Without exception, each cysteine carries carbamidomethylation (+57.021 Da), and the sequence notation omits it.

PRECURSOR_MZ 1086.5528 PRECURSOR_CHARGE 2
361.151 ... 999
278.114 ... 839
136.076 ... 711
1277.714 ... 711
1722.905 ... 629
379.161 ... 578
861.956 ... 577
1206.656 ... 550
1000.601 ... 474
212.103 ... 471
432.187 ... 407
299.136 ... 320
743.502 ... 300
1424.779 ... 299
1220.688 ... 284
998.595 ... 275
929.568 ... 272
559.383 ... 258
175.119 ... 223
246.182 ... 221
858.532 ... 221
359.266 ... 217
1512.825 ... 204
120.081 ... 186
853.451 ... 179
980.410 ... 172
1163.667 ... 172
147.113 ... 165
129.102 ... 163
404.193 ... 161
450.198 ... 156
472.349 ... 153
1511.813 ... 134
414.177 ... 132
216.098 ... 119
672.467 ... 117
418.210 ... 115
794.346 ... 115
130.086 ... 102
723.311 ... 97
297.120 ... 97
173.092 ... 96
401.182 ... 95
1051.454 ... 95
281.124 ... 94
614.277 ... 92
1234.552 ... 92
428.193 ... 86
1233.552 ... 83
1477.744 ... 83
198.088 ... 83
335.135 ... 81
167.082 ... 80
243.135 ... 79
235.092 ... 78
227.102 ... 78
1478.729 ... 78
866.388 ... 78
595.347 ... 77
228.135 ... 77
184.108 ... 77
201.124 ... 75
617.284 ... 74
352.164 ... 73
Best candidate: YNTAPNSFGGYAADALSLLVK (prob. 0.99)
Mods: none
Formula: C99H150N24O31
Intensity explained: 76%
Observed mass: 2171.091 Da
Order not fixed by the main ion series: Y1-N2, P5-N6
Matched peaks: 120.08 is imm. F, 129.10 is y_1-18, 130.09 is y_1-17, 136.08 is imm. Y, 147.11 is y_1, 173.09 is int(TA), 184.11 is int(PN-28), 198.09 is int(NT-18), 201.12 is int(LS), 212.10 is int(PN), 216.10 is int(NT), 246.18 is y_2, 278.11 is b_2, 281.12 is int(PNS-18), 299.14 is int(PNS), 359.27 is y_3, 361.15 is b_3-18, 379.16 is b_3, 432.19 is b_4-18, 450.20 is b_4, 472.35 is y_4, 559.38 is y_5, 672.47 is y_6, 743.50 is y_7, 853.45 is y_17-17^2+, 858.53 is y_8, 861.96 is y_17^2+, 929.57 is y_9, 1000.60 is y_10, 1163.67 is y_11, 1220.69 is y_12, 1277.71 is y_13, 1424.78 is y_14, 1511.81 is y_15, 1512.83 is y_15 13C, 1722.91 is y_17

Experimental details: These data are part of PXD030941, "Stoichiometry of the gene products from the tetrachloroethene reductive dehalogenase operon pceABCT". The biological source of the sample is Dehalobacter restrictus. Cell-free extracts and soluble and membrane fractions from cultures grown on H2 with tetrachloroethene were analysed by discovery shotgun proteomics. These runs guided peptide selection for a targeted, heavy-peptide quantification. The peptides result from digestion with trypsin. Note that the data were acquired on Orbitrap Exploris 480 with HCD fragmentation.